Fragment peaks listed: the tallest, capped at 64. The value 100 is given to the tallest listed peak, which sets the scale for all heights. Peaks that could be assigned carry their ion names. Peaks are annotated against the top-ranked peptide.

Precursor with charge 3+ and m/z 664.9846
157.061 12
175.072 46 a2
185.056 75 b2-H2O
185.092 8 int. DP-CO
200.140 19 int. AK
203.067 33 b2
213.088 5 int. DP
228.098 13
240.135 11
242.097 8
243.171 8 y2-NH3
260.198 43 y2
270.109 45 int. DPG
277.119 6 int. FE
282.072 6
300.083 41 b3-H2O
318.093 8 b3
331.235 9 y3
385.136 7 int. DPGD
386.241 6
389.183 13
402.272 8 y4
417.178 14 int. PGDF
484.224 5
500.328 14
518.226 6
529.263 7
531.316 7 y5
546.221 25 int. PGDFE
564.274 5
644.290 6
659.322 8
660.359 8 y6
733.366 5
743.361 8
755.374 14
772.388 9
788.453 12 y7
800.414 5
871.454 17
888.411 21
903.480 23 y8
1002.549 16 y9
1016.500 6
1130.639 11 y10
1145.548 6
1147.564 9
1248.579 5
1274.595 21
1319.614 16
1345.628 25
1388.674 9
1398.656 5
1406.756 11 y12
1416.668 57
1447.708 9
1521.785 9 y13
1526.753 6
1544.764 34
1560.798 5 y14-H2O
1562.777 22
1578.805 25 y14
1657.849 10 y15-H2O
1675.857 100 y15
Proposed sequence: DSDPGDFEKVDKEEAAKL
Reliability: confident, 99%
Elemental formula: C85H133N21O34
Precursor error: -0.2 ppm
Backbone bonds with an ion: 14 of 17
Protein: ANK_REP_REGION domain-containing protein (CELE_R31.2, Q22015)
Taxon: Caenorhabditis elegans
Observed mass: 1991.932 Da
Order not shown by the fragments: D1-S2, F7-E8, K17-L18

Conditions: Sample source (organism): Caenorhabditis elegans. Conditions of this sample: strain: syp-4::ha(ie29); gfp::cosa-1(meIs8); genotype: HA-tagged SYP-4, GFP-tagged COSA-1; material: meiotic nuclei from germline; time: young adult (48 hours after L1); medium: peptone-enriched nematode growth medium with E. coli OP50; treatment: bait: anti-HA antibody (SYP-4::HA); extract: anti-HA immunoprecipitation, in-gel digestion. Protease for the digest: chymotrypsin.